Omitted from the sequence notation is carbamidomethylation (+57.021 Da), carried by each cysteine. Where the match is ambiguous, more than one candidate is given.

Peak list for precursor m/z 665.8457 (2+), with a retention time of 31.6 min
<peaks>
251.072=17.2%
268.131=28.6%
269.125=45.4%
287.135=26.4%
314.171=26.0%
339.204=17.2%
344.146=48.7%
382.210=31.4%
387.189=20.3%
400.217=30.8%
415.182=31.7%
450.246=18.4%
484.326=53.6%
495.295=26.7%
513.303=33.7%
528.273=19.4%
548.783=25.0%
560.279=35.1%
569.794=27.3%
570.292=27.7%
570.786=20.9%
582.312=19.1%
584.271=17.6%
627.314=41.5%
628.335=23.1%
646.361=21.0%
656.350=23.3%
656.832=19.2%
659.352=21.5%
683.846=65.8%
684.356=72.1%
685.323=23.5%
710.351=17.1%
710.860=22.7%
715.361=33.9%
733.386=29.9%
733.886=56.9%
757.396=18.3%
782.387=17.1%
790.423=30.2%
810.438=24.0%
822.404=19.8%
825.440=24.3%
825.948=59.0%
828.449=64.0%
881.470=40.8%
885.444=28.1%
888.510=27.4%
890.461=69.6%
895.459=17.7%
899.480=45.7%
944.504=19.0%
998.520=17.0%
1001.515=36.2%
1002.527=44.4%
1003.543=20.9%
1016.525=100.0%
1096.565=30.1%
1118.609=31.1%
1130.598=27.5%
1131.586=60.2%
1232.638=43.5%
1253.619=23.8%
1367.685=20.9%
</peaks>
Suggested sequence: AAGSLLSDLAQSTP, 99%
PTMs: none
Formula: C56H95N15O22
Share of listed intensity explained: 27%
Cleavages seen: 7 of 13
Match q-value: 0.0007
Measured neutral mass: 1329.677 Da
Termini: one end was not made by the enzyme
Marked peaks:
269.125: b4-H2O
287.135: b4
382.210: b5-H2O
387.189: internal SDLA
400.217: b5
415.182: y4-NH3
495.295: b6-H2O
513.303: b6
656.832: parent-H2O^2
715.361: b8
810.438: b9-H2O
828.449: b9
881.470: b10-H2O
899.480: b10
1096.565: b12-H2O
1131.586: y11

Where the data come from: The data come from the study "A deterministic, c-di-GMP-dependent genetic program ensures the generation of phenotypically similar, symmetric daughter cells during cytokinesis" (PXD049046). The sample derives from Myxococcus xanthus. The sample: material: cells; treatment: biotin 100 µM and cephalexin 35 µg/ml; time: 4 h; medium: 1% CTT liquid medium; extract: streptavidin enrichment of biotinylated proteins, on-bead tryptic digest. For digestion, trypsin was used. The peptide ions were fragmented by HCD; the mass spectrometer was Orbitrap Exploris 480.